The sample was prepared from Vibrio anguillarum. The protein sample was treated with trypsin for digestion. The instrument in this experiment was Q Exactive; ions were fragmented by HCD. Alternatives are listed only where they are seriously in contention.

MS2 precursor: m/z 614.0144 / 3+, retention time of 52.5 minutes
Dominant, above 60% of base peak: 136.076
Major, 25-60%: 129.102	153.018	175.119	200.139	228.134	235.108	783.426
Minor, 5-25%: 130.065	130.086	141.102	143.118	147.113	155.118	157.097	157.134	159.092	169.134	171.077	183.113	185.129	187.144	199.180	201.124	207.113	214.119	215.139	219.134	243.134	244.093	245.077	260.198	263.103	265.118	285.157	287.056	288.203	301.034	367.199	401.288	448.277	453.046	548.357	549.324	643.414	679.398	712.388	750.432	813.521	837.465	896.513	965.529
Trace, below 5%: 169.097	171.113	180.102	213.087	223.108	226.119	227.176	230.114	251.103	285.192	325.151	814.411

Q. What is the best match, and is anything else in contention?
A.
* NLGVGVGYAIIAYTSTLK: almost certain, 99%

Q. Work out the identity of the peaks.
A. y1-H2O (129.102) | y1-NH3 (130.086) | immonium Y (136.076) | y1 (147.113) | a2 (200.139) | internal GVG (214.119) | b2 (228.134) | y2 (260.198) | b3 (285.157) | b4-NH3 (367.199) | y4 (448.277) | y5 (549.324) | y6 (712.388) | y7 (783.426) | b9-NH3 (814.411) | y8 (896.513)

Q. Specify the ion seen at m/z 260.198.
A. What appears at m/z 260.198 is y2, namely the last 2 residues (LK), charge 1+.

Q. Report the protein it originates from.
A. Adenylosuccinate lyase (DYL72_13790, A0A289GBL5), residues 346 to 363; the same sequence is also encoded elsewhere (other genes: 1).

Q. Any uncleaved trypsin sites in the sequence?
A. None present.

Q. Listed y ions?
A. y1, y2, y4, y5, y6, y7 and y8.